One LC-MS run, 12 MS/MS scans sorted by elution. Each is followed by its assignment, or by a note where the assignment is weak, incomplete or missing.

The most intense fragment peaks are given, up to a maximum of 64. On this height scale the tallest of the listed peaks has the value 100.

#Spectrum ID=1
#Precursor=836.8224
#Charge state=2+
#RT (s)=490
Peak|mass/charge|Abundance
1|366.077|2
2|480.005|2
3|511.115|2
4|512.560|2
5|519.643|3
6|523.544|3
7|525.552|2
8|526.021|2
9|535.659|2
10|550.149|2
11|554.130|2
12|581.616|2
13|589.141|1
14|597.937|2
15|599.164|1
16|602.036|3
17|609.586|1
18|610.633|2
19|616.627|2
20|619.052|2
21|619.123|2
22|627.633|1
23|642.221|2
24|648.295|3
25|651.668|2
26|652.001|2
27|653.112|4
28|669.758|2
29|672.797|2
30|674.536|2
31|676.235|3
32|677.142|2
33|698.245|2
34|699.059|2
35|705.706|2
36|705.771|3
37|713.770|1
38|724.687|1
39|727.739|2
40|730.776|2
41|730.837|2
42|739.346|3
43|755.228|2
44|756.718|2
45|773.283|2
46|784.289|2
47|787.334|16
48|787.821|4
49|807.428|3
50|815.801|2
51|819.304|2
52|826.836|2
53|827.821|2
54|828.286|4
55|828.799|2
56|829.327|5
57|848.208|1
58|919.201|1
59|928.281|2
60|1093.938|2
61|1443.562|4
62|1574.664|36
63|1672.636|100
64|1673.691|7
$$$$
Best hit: S(ph)LSDSES(ph)DDSKSKK
Probability: 20%
Next best: S(ph)LS(ph)DSESDDSKSKK (confidence 10%); S(ph)LSDS(ph)ESDDSKSKK (confidence 10%); SLS(ph)DSES(ph)DDSKSKK (confidence 5%)
Neutral mass: 1671.630 Da
Fragment assignments (first sequence):
ion	m/z
parent+	1672.636
parent-H3PO4++	787.821
y7+	807.428
parent-H2O++	827.821
b7-H2O+	848.208

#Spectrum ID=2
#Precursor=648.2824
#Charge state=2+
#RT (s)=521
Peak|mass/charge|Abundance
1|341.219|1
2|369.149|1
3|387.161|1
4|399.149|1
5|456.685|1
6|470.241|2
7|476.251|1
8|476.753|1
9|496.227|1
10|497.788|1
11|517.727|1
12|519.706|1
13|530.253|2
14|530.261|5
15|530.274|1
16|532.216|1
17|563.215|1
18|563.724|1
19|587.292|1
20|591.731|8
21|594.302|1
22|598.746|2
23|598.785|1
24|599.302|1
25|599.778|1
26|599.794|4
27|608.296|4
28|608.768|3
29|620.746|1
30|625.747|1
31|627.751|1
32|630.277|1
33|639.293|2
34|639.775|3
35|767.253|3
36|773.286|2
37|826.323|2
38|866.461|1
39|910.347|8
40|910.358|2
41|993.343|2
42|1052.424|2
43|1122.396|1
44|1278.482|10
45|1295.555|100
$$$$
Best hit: SRPEPSY(ph)HSR
Probability: 40%
Next best: SRPEPSYHS(ph)R (confidence 10%); SRPEPS(ph)YHSR (confidence 10%)
Neutral mass: 1294.550 Da
Fragment assignments (first sequence):
ion	m/z
parent+	1295.555
parent-NH3++	639.775
y6+	826.323
b4+	470.241
y8+	1052.424
parent-H3PO4++	599.302

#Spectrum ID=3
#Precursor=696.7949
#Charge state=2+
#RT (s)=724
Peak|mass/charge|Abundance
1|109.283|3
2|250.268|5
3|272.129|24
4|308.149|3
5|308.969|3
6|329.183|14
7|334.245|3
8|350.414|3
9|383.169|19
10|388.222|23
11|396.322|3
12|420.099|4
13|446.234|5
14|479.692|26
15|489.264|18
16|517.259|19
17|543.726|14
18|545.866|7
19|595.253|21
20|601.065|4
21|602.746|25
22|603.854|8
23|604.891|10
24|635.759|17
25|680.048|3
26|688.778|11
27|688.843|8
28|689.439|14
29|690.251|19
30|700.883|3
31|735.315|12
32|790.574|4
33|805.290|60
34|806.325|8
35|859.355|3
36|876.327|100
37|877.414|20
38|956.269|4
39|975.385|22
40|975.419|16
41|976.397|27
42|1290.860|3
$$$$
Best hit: STTQVADSGY(ph)QR
Probability: 90%
Chemical formula: C53H86N17O25P | Precursor mass error: +2.4 ppm | Matched intensity: 57% | Neutral mass: 1391.575 Da | Residues whose order the peaks leave open: S1-T2, T3-Q4, S8-R12
Fragment assignments:
ion	m/z
y7+	876.327
y6+	805.290
y8+ 13C	976.397
y8-NH3++	479.692
y10++	602.746
b3-H2O+	272.129
y8+	975.385
b5+	517.259
y5+	690.251
a5+	489.264
y9-NH3++	543.726

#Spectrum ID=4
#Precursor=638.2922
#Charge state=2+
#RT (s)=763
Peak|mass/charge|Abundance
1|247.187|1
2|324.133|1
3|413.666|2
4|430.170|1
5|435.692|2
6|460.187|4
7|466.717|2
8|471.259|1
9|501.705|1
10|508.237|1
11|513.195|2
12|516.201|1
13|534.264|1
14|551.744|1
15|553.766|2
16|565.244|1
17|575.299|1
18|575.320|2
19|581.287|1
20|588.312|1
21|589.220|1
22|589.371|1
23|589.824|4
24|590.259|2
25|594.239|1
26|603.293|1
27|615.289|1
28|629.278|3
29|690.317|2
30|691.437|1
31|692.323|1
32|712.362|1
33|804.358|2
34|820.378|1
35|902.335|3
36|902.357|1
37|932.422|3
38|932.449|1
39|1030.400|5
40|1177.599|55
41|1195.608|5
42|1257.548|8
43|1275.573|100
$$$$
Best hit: VRYDS(ph)SNQVK
Probability: 85%
Next best: VRYDSS(ph)NQVK (confidence 5%)
Chemical formula: C50H83N16O21P | Precursor mass error: +3.3 ppm | Matched intensity: 54% | Neutral mass: 1274.570 Da | Residues whose order the peaks leave open: V1-D4, S6-N7
Fragment assignments (first sequence):
ion	m/z
parent+	1275.573
b8+	1030.400
parent-H2O++	629.278
b8-H3PO4+	932.422
b7+	902.335
b7-H3PO4+	804.358
b6-H3PO4+	690.317
y5+	575.320
b8-H3PO4++	466.717
b5-H3PO4+	603.293
y4-NH3+	471.259
b9++	565.244
b4+	534.264
y8-H2O++	501.705

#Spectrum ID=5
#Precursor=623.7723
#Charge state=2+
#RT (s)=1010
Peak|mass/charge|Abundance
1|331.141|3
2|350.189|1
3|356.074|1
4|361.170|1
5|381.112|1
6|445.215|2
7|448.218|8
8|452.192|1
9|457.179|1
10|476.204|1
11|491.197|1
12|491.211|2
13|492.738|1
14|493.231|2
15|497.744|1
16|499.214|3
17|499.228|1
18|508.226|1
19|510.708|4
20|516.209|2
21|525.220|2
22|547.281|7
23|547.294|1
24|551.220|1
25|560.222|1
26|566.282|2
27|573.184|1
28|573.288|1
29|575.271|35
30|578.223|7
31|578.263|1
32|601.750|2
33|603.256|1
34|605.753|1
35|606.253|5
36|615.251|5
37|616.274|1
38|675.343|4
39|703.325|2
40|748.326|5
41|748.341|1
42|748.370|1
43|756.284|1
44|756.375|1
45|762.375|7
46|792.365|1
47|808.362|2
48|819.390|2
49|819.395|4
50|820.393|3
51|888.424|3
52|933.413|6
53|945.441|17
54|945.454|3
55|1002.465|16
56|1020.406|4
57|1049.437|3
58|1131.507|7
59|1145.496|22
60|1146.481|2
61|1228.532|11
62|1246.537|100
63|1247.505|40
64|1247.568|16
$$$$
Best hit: TPDGQGLSTY(ph)K
Probability: 85%
Chemical formula: C50H80N13O22P | Precursor mass error: +1.8 ppm | Matched intensity: 38% | Neutral mass: 1245.530 Da | Residues whose order the peaks leave open: P2-D3, G4-Q5, G6-L7, T9-K11
Fragment assignments:
ion	m/z
parent+	1246.537
y10+	1145.496
y4+	578.223
y8+	933.413
y6+	748.326
parent-NH3++	615.251
b5+	499.214
y9-NH3++	516.209
y4-H2O+	560.222
y3+	491.197

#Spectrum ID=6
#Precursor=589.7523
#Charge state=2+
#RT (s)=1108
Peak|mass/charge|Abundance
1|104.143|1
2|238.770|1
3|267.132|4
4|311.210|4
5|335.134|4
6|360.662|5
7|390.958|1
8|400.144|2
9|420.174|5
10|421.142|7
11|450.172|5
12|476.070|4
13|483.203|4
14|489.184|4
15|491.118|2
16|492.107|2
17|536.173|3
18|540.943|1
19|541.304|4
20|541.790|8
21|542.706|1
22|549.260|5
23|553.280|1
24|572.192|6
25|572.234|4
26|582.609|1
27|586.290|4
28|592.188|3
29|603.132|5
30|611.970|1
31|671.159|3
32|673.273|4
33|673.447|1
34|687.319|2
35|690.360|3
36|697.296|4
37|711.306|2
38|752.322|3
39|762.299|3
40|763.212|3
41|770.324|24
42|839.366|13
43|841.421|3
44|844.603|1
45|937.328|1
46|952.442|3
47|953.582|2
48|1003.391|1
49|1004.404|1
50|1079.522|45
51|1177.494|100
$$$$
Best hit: KIS(ph)PPSY(ph)AR
Probability: 90%
Chemical formula: C46H77N13O19P2 | Precursor mass error: -2.8 ppm | Matched intensity: 15% | Neutral mass: 1177.490 Da | Residues whose order the peaks leave open: K1-I2, P5-S6, Y7-A8
Fragment assignments:
ion	m/z
y6+	770.324
y7-H3PO4++	420.174
b3-H3PO4+	311.210
y5+	673.273
y3+	489.184
y6-H2O+	752.322
y8-H3PO4+	952.442
b8+	1004.404
y7+	937.328

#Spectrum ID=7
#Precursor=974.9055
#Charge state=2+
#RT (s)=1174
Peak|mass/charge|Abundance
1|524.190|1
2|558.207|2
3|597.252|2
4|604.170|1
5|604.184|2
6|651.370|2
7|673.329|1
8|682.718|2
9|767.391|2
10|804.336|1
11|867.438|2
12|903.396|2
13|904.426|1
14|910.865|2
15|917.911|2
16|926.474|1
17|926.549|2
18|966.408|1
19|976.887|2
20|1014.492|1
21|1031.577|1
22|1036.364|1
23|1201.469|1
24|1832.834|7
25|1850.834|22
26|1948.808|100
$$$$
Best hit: GY(ph)TSDSEVYTDHGRPGK
Probability: 45%
Next best: GYTS(ph)DSEVYTDHGRPGK (confidence 10%); GYT(ph)SDSEVYTDHGRPGK (confidence 5%)
Neutral mass: 1947.796 Da
Fragment assignments (first sequence):
ion	m/z
parent+	1948.808
y8+	867.438
y6+	651.370
b5+	604.170
y12++	673.329
parent-NH3++	966.408

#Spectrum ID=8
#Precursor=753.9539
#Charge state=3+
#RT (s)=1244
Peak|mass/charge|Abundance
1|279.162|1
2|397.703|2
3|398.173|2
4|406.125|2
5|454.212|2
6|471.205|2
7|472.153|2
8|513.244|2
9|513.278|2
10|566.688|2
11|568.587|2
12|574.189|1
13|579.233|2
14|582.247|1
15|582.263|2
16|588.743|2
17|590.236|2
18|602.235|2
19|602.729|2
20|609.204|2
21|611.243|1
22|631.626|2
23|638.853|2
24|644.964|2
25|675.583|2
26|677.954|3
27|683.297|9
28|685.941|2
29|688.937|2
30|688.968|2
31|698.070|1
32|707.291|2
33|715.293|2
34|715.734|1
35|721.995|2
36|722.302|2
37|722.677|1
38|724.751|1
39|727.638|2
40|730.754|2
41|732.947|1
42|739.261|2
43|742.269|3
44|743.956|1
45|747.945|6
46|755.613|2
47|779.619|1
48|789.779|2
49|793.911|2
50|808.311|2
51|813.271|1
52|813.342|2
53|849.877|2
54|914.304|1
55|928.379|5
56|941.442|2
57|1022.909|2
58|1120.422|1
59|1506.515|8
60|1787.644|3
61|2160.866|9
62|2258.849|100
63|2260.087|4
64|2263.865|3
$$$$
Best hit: S(ph)HTPSFTSC(cam)SSSHS(ph)PPGPSR
Probability: 20%
Next best: SHT(ph)PSFTSC(cam)SSSHS(ph)PPGPSR (confidence 10%); SHTPSFTSC(cam)SSS(ph)HS(ph)PPGPSR (confidence 10%); SHTPSFTSC(cam)SS(ph)SHS(ph)PPGPSR (confidence 5%)
Neutral mass: 2258.840 Da
Fragment assignments (first sequence):
ion	m/z
parent-H2O+++	747.945
b13++	742.269
y5+	513.278
y11-H2O++	579.233

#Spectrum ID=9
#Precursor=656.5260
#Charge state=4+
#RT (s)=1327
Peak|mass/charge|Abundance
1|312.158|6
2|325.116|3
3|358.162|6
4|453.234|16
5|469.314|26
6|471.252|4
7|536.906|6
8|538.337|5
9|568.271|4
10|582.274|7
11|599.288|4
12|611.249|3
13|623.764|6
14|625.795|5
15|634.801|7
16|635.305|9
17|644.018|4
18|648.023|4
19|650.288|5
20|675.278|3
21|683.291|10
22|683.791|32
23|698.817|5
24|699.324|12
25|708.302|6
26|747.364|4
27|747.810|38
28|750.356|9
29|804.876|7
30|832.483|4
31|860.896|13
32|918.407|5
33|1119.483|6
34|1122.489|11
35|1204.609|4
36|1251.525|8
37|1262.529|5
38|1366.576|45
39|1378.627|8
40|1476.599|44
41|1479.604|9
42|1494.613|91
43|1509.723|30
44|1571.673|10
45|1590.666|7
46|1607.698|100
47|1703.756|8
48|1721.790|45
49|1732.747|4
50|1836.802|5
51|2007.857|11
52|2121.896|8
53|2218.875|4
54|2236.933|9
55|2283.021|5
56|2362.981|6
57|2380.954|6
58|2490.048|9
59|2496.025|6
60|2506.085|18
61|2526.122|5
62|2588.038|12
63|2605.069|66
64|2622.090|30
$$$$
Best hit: QNGSNDSDRY(ph)SDNEEDSKIELK
Probability: 80%
Neutral mass: 2622.075 Da
Fragment assignments:
ion	m/z
y16+	2007.857
y18+	2236.933
y17+++	708.302
y20-H2O+	2362.981
y10+	1204.609
y7+	832.483

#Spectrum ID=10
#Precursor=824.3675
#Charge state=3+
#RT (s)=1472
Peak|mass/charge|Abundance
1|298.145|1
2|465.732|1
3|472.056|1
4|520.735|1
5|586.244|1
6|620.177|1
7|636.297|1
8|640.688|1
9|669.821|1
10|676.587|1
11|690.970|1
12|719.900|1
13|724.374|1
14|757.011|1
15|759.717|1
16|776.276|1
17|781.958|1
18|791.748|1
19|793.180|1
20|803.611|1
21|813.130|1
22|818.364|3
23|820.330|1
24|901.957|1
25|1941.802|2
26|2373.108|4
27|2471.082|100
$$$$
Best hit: none found
Neutral mass: 2470.081 Da

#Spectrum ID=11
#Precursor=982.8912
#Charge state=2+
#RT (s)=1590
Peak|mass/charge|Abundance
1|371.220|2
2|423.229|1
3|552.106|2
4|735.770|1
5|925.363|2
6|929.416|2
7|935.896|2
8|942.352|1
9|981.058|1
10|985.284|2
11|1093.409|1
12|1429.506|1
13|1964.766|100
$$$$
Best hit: DRVPTY(ph)QY(ph)NMNFEK
Probability: 40%
Next best: DRVPT(ph)Y(ph)QYNMNFEK (confidence 10%); DRVPT(ph)YQY(ph)NMNFEK (confidence 10%)
Neutral mass: 1963.768 Da
Fragment assignments (first sequence):
ion	m/z
parent+	1964.766
y13++	925.363
y3+	423.229

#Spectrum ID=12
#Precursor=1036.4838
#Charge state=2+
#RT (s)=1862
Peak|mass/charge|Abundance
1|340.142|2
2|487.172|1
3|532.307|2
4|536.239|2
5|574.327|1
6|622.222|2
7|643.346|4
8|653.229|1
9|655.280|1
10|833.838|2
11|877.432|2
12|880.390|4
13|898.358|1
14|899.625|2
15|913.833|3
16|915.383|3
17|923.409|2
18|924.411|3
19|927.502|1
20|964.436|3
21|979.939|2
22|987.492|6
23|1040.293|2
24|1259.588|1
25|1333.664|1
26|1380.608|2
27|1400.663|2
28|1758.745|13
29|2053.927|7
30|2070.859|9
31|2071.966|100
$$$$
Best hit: LLSPYS(ph)PQTQETDSAVQK
Probability: 80%
Next best: LLSPYSPQT(ph)QETDSAVQK (confidence 5%)
Neutral mass: 2070.953 Da
Fragment assignments (first sequence):
ion	m/z
parent+	2071.966
y15+	1758.745
parent-H3PO4++	987.492
b6-H3PO4+	643.346
y5+	532.307
y13-H3PO4+	1400.663
y8+	877.432
y17++	979.939
y16++	923.409
b5+	574.327

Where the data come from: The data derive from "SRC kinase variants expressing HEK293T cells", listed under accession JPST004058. The origin of the sample is Homo sapiens. Recorded for this sample: strain: HEK293T; material: cell lysate; extract: TiO2 phosphopeptide enrichment. Proteins were cut into peptides with trypsin.